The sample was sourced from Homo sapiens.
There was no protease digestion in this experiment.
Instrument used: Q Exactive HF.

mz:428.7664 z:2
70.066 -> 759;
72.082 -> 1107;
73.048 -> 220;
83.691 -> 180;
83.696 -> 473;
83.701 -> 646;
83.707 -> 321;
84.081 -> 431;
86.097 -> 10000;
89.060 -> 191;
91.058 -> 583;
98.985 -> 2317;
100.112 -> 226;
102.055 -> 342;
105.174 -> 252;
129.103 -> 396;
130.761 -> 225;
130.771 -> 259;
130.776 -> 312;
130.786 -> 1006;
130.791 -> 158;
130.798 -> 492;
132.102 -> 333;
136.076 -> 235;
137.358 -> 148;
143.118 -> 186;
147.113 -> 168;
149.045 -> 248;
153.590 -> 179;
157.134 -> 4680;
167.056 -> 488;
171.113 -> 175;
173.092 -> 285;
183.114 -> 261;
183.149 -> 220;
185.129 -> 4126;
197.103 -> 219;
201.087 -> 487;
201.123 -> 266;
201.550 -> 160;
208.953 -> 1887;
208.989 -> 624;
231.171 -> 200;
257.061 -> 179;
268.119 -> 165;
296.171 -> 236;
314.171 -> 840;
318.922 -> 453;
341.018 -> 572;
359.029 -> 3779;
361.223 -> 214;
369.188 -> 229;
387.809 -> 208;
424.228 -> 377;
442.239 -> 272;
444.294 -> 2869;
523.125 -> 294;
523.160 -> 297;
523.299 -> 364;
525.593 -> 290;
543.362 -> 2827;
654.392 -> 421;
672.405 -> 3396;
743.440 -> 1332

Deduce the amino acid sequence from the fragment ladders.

The neutral mass calculated from the precursor m/z 428.7664 and charge 2+ is 855.518 Da.

y ions in order from the C-terminus, measured from water plus a proton (19.018):
y1 132.102: +113.084 = L/I
y2 231.171: +99.069 = V
y4 444.294: +213.123 = a mass that would fit G + R, or N + V
y5 543.362: +99.068 = V
y6 672.405: +129.043 = E
y7 743.440: +71.035 = A
Beyond the last y ion, up to the whole peptide (MH+): 113.09 = L/I

We read the b series from the N-terminus, starting from a proton (1.007):
b2 185.129: +184.122 = a mass that would fit A + L/I
b3 314.171: +129.042 = E

The steps fix LAEV[gap 213.123]VL, where a mass stands for residues that they leave open. L is written for L/I.

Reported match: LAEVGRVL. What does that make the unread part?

GR weighs 213.123, for the gap of 213.123.
Peptide mass: 855.518 Da (calculated).

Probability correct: 0.99
Matched peaks:
imm. L/I	86.097
a2	157.134
b2	185.129
y6	672.405
y4	444.294
y5	543.362
y7	743.440
imm. V	72.082
b3	314.171
int. AE	201.087
y6-18	654.392
imm. E	102.055
y1	132.102
int. AE-28	173.092
int. EVGR	442.239
y2	231.171